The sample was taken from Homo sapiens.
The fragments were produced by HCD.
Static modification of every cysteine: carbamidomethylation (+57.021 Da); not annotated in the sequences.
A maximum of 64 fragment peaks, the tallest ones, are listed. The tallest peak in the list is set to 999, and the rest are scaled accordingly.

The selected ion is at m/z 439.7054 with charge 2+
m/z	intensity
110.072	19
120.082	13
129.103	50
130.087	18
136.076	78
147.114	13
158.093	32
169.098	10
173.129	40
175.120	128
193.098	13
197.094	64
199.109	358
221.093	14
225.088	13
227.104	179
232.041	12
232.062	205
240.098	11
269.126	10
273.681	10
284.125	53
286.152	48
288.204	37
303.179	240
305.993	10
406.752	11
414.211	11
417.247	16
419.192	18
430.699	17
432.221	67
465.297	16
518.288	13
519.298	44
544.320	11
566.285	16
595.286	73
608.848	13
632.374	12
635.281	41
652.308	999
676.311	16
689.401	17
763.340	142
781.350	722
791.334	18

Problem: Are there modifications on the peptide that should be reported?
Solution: No modifications to list.

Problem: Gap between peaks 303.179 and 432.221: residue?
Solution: Between the peaks lies a gap of 129.042, matching glutamate (E), for which the residue mass is 129.043.

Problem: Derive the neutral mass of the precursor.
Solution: It is 877.396 Da, since (m/z − 1.00728) × 2 gives that value.

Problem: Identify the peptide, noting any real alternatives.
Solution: {"PEGYEQR": "99%"}

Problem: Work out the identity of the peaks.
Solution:
  175.120 y1
  303.179 y2
  432.221 y3
  595.286 y4
  652.308 y5
  781.350 y6
  227.104 b2
  284.125 b3
  158.093 y1-NH3
  286.152 y2-NH3
  414.211 y3-H2O
  635.281 y5-NH3
  763.340 y6-H2O
  199.109 a2
  430.699 precursor-H2O++
  193.098 internal GY-CO
  221.093 internal GY
  136.076 imm(Y)

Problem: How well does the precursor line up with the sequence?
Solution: Calculated m/z: 439.7038; error: +3.7 ppm.